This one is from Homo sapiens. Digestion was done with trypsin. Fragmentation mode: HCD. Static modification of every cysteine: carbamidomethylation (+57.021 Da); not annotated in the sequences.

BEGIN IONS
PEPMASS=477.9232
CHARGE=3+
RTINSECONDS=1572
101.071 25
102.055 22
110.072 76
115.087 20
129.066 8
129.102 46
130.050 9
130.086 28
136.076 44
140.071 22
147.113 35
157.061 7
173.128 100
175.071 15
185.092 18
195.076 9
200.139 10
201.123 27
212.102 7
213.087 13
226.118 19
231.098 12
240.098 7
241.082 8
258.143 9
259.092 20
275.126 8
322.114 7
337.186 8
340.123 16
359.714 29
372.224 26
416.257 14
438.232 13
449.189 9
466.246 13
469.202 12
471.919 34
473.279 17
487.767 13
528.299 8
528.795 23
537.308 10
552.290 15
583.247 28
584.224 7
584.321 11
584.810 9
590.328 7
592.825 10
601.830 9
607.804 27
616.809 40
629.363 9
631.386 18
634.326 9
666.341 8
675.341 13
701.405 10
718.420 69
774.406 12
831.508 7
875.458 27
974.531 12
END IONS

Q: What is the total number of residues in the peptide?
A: 12 amino acid residues.

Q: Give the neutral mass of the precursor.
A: M = (m/z − 1.00728) × 3 = 1430.748 Da.

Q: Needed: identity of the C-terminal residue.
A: Lysine (K).

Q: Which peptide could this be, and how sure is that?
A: QTEQNISSRIQK
Certainty: very high

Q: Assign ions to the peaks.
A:
- 101.071: a1
- 102.055: imm. E
- 129.102: y1-H2O
- 130.086: y1-NH3
- 147.113: y1
- 212.102: b2-H2O
- 213.087: b2-NH3
- 258.143: y2-NH3
- 359.714: y6++
- 416.257: y7++
- 469.202: b4-H2O
- 471.919: prec-H2O+++
- 473.279: y8++
- 528.299: y9-H2O++
- 528.795: y9-NH3++
- 537.308: y9++
- 583.247: b5-H2O
- 592.825: y10-H2O++
- 601.830: y10++
- 631.386: y5
- 634.326: b11-H2O++
- 718.420: y6
- 831.508: y7

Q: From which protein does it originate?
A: E3 ubiquitin-protein ligase LRSAM1 (LRSAM1, Q6UWE0), residues 330 to 341.

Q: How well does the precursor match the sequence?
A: With a calculated m/z of 477.9232, the error comes to 0.0 ppm.